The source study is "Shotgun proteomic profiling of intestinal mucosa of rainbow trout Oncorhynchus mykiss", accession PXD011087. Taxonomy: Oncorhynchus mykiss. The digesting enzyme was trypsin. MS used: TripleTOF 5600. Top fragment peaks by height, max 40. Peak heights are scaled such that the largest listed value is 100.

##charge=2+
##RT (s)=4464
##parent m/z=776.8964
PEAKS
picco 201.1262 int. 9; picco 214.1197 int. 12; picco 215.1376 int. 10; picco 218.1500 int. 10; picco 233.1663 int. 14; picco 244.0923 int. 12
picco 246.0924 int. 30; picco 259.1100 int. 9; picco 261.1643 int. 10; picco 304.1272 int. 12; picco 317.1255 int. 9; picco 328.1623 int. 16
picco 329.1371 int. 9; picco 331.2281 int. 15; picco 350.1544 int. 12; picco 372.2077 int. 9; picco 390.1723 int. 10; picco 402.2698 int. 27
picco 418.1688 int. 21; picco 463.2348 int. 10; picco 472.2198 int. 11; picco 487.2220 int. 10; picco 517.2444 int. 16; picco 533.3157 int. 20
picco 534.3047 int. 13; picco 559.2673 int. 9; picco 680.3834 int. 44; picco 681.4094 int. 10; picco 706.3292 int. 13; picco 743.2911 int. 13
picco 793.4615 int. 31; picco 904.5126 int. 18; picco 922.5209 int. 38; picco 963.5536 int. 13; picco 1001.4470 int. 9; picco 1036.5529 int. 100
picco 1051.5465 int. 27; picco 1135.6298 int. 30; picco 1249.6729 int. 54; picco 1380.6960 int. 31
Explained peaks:
- y2 +AK, 218.1500
- y3 +I, 331.2281
- y4 +A, 402.2698
- y5 +M, 533.3157
- y6 +F, 680.3834
- y7 +I, 793.4615
- y8 +E, 922.5209
- y9 +N, 1036.5529
- y10 +V, 1135.6298
- y11 +N, 1249.6729
- y12 +M, 1380.6960
- b3 +TAM, 304.1272
- b4 +N, 418.1688
- b5 +V, 517.2444
- y2-NH3, 201.1262
- y8-H2O, 904.5126
- b7-NH3, 743.2911
- int NV, 214.1197
- int NE, 244.0923
- int MN, 246.0924
- int AMN, 317.1255
- int NVN, 328.1623
- int FMA, 350.1544
- int IFMA, 463.2348
Best match: TAMNVNEIFMAIAK [confident, 99%]
Molecular formula: C68H113N17O20S2; Mass error: -0.4 ppm; Matched intensity: 76%; Backbone bonds with an ion: 11 of 13; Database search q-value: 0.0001; Order not fixed by the main ion series: T1-A2, A13-K14